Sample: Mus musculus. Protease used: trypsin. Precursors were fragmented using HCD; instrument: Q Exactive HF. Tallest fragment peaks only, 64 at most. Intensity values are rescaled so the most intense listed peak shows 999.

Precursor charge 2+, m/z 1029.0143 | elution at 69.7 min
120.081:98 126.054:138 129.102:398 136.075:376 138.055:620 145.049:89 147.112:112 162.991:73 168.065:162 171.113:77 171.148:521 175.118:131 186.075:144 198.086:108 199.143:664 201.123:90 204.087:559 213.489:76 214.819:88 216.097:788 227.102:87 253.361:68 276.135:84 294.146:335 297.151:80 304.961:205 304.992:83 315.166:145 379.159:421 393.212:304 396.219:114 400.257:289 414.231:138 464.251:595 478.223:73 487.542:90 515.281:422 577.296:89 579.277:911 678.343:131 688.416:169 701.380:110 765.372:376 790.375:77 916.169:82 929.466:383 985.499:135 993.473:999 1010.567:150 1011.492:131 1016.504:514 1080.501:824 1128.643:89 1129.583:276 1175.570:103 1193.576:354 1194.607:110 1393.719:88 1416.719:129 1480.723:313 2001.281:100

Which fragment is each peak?
147.112 → y1
294.146 → y2
393.212 → y3
464.251 → y4
579.277 → y5
678.343 → y6
765.372 → y7
993.473 → y9
1080.501 → y10
1193.576 → y11
1393.719 → y13
1480.723 → y14
199.143 → b2
414.231 → b4
577.296 → b5
129.102 → y1-18
276.135 → y2-18
515.281 → y5-64
701.380 → y7-64
929.466 → y9-64
1016.504 → y10-64
1129.583 → y11-64
1175.570 → y11-18
396.219 → b4-18
171.148 → a2
171.113 → int(AV)
198.086 → int(SQ-18)
201.123 → int(SL)
216.097 → int(SQ)
315.166 → int(VSQ)
379.159 → int(SQY)
478.223 → int(VSQY)
136.075 → Y immonium

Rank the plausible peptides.
VVSQYSSLLSPMSVN[+0.9840]AVM[+15.9949]K (99%)

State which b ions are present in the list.
b2, b4 and b5.

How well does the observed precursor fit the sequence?
Against the calculated m/z of 1029.0183, the error is -3.9 ppm.

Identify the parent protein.
T-complex protein 1 subunit delta (Cct4, P80315), residues 175 to 193.